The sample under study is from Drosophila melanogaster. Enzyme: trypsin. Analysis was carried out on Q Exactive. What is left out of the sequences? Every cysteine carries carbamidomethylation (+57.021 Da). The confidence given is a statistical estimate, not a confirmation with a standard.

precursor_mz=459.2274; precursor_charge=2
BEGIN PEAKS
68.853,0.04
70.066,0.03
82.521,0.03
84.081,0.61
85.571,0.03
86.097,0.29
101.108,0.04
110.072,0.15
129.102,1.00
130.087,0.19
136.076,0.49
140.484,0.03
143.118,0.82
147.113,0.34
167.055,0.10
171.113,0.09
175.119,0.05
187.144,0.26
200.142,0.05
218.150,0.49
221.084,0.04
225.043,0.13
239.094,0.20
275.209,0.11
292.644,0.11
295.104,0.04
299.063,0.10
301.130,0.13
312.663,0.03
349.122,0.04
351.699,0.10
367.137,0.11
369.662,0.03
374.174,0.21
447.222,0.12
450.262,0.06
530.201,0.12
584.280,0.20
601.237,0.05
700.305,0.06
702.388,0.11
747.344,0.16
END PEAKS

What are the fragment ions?
147.113 y1 +K
218.150 y2 +A
447.222 y4 +ND
584.280 y5 +H
292.644 y5^2
747.344 y6 +Y
374.174 y6^2
171.113 b2 +GI
700.305 b6
129.102 y1-18
130.087 y1-17
200.142 y2-18
143.118 a2
301.130 YH internal
367.137 HND internal
530.201 YHND internal
84.081 Imm-K-17
86.097 Imm-L/I
101.108 Imm-K
110.072 Imm-H
136.076 Imm-Y

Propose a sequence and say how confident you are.
1. GIYHNDAK: 99%

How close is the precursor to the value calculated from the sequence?
m/z calculated: 459.2274. Resulting error: 0.0 ppm.